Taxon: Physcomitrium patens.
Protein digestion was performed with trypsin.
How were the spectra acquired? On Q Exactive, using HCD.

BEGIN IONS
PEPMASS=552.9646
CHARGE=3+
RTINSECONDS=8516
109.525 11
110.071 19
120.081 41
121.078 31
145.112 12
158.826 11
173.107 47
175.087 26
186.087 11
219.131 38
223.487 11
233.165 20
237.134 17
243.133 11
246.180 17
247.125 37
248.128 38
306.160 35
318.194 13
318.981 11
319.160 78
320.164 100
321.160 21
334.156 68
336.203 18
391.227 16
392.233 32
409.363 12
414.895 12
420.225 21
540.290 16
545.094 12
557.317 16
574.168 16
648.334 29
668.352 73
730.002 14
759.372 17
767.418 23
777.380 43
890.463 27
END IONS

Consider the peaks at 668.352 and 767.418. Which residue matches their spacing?
Difference 99.066, in line with valine (V) (residue mass 99.068).

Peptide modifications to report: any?
No, there is none to report.

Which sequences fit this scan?
HVVFGQVIEGMDVVK
Reliability: 99%
Close rivals: none

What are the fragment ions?
110.07 → H immonium
120.08 → F immonium
237.13 → b2
246.18 → y2
318.19 → b3-H2O
336.20 → b3
540.29 → b5
648.33 → y6
668.35 → b6
759.37 → y7-H2O
767.42 → b7
777.38 → y7
890.46 → y8

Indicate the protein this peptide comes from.
Peptidyl-prolyl cis-trans isomerase (LOC112275618, A0A7I4CRQ0), residues 214 to 228; it is shared, with other genes numbering 1.

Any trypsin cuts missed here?
Count: 0.

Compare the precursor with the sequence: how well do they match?
Calculation gives m/z 552.9641, hence an error of +0.9 ppm.

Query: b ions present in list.
b2, b3, b5, b6 and b7.